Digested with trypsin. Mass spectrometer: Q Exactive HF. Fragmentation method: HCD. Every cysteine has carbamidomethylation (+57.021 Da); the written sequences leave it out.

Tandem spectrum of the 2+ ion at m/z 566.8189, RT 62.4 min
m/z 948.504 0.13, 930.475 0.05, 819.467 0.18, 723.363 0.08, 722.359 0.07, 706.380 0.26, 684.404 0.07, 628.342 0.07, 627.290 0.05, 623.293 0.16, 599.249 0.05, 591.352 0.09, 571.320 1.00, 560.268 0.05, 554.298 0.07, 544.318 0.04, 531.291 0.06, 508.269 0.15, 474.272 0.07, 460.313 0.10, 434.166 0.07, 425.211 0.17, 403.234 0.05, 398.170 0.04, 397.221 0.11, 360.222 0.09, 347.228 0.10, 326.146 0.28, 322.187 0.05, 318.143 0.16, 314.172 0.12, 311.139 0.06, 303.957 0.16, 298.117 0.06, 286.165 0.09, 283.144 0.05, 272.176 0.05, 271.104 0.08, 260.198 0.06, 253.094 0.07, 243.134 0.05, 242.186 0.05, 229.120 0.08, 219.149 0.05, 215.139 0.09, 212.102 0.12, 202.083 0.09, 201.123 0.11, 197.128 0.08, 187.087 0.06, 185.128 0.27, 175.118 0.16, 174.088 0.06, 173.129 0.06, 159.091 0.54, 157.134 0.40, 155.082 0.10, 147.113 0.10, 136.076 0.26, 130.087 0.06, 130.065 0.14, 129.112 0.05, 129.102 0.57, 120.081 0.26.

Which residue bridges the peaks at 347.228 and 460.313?
The separation is 113.085, consistent with leucine or isoleucine (L/I) at residue mass 113.084.

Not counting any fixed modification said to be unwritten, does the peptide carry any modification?
Yes (deamidation on N5).

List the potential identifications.
- ALELN[+0.9840]MLSLK	firm, 99%

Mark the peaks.
129.102	y1-H2O
130.087	y1-NH3
147.113	y1
157.134	a2
185.128	b2
242.186	y2-H2O
260.198	y2
314.172	b3
347.228	y3
460.313	y4
531.291	y9++
591.352	y5
706.380	y6
819.467	y7
948.504	y8